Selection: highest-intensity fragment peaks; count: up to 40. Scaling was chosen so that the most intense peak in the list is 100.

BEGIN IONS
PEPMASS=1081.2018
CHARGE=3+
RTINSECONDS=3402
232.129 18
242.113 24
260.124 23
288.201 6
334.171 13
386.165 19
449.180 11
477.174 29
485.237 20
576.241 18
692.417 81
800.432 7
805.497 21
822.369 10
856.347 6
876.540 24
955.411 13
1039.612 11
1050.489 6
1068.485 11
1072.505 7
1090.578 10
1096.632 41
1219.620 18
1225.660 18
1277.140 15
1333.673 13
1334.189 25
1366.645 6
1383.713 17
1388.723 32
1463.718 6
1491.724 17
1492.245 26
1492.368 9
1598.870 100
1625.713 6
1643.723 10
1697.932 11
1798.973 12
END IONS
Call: [+57.0215]-TTGC[+57.0215]VLDSGDGVSHTVPIYEGYALPHAVIR, 65%
Observed mass: 3240.584 Da
Peak identities:
232.129: a2
242.113: b2-18
260.124: b2
288.201: y2
449.180: a4
477.174: b4
576.241: b5
692.417: y6
805.497: y7
822.369: b16(2+)
876.540: y8
1039.612: y9
1096.632: y10
1219.620: y23(2+)
1225.660: y11
1277.140: y24(2+)
1333.673: y25(2+)
1388.723: y12
1491.724: y28(2+)
1598.870: y14
1625.713: b16-18
1643.723: b16
1697.932: y15
1798.973: y16

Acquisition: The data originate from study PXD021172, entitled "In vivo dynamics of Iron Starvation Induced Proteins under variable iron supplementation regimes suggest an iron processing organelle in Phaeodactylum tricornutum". organism=Phaeodactylum tricornutum. Conditions of this sample: material: cells. The digesting enzyme was trypsin. These spectra were measured on Q Exactive Plus.